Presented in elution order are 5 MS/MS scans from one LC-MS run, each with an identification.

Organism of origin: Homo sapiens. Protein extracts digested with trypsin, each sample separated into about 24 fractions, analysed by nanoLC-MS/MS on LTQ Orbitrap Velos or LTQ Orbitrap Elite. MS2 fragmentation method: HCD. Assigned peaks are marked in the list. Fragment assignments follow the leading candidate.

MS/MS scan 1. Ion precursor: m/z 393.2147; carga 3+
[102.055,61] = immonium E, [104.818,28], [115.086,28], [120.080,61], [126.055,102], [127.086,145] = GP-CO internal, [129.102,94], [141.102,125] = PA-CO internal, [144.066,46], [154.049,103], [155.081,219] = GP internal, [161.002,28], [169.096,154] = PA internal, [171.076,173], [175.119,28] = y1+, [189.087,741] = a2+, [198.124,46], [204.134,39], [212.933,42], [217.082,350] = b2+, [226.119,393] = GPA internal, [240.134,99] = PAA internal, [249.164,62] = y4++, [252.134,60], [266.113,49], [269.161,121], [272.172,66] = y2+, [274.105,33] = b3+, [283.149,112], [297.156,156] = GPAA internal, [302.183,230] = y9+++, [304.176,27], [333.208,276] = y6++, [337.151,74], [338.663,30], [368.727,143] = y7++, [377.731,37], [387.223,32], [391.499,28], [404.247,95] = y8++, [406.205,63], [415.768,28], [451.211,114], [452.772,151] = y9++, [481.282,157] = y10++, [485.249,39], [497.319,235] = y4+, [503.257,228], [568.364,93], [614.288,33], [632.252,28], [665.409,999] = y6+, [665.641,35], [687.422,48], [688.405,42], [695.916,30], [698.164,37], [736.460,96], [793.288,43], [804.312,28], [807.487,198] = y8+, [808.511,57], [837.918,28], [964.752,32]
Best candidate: SEGPAAPAPKPR (prob. 99%)
From protein: LIM domain-binding protein 3 (LDB3, O75112)
Location: 385-396
Taxon: Homo sapiens
Neutral mass: 1176.622 Da
Residues whose order the peaks leave open: S1-E2, P7-A8, P9-K10

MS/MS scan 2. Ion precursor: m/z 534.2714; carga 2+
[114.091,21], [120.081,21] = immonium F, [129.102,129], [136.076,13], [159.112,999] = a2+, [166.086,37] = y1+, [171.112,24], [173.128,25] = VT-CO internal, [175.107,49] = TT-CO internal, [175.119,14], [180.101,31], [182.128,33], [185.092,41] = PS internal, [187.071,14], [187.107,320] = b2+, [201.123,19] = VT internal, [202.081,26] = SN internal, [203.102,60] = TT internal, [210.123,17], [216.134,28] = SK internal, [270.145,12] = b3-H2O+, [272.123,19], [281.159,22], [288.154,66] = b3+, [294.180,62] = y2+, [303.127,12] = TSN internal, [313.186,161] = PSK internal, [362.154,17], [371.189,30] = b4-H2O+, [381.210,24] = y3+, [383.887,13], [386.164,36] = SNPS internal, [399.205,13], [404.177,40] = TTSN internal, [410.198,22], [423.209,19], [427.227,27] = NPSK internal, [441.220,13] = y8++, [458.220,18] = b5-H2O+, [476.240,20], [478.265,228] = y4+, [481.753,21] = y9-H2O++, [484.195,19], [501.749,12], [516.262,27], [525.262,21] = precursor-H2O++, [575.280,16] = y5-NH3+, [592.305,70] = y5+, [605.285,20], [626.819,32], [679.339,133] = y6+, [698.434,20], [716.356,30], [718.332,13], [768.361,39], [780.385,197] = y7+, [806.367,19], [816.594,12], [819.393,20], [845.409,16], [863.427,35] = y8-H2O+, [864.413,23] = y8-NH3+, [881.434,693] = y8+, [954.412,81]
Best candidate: SVTTSNPSKF (prob. 99%)
From protein: Cysteine and glycine-rich protein 3 (CSRP3, P50461)
Location: 101-110
Taxon: Homo sapiens
Neutral mass: 1066.528 Da
Residues whose order the peaks leave open: S1-V2

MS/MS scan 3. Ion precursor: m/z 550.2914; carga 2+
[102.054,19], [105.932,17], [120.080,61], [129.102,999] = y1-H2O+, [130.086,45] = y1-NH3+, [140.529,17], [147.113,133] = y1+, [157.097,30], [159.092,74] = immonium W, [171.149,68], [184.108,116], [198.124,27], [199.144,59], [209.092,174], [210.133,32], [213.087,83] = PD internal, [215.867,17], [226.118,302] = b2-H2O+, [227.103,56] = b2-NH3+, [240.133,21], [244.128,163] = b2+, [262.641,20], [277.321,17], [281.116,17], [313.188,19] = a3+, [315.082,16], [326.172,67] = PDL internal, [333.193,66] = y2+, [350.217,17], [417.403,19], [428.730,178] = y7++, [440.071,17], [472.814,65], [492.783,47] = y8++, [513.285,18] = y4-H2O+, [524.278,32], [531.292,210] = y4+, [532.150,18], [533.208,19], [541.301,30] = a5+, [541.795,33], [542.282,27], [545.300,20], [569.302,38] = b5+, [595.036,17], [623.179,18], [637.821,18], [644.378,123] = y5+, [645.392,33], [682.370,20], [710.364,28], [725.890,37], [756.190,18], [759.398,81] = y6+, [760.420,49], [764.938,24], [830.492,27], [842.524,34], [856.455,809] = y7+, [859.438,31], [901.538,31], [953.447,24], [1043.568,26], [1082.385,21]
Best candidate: DKPDLPTWK (prob. 90%)
Neutral mass: 1098.568 Da
Residues whose order the peaks leave open: P6-T7

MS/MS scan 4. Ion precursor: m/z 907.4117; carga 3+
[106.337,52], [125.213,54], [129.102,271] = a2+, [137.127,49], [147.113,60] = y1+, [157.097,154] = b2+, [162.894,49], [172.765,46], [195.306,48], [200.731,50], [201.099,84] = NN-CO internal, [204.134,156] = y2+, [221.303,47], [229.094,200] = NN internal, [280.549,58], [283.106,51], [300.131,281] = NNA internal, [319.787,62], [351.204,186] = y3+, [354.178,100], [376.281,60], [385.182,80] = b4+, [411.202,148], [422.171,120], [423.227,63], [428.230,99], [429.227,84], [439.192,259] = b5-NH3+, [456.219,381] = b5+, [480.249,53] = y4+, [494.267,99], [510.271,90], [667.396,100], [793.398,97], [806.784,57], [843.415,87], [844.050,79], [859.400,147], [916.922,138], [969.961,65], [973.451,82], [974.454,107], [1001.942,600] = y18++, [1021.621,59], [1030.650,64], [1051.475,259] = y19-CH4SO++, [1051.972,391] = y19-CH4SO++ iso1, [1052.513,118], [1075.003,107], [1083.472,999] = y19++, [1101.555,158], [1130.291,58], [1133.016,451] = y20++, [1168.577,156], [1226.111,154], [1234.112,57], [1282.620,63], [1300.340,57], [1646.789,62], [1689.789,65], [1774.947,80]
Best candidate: GVNNAVYGIDAM(+15.99)NPSSRDDFTEFGK (prob. 90%)
From protein: Eukaryotic translation initiation factor 3 subunit J (EIF3J, O75822)
Location: 137-161
Taxon: Homo sapiens
Neutral mass: 2719.213 Da
Residues whose order the peaks leave open: G1-V2, G8-T21

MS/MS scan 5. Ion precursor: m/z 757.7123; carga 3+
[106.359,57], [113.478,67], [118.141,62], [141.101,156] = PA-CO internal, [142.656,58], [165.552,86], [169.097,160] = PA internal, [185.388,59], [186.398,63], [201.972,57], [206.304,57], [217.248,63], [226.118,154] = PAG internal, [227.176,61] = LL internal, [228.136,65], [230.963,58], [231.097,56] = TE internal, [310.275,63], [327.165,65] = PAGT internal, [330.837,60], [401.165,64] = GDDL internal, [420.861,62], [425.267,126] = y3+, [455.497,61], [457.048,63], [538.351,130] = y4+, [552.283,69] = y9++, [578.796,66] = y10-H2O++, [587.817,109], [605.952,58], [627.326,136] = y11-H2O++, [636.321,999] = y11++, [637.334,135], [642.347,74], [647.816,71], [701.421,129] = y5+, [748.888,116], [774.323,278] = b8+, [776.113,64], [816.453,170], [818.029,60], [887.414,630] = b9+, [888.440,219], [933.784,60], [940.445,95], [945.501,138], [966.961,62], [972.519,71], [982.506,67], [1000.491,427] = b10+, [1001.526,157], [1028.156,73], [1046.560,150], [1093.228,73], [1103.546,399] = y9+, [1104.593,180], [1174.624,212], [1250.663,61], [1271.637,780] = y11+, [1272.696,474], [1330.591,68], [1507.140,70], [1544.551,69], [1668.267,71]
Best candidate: ADATKGDDLLPAGTEDYIHIR (prob. 90%)
From protein: Eukaryotic translation initiation factor 1b (EIF1B, O60739)
Location: 14-34
Taxon: Homo sapiens
Neutral mass: 2270.115 Da
Residues whose order the peaks leave open: A1-D8, P11-A12, G13-D16, H19-R21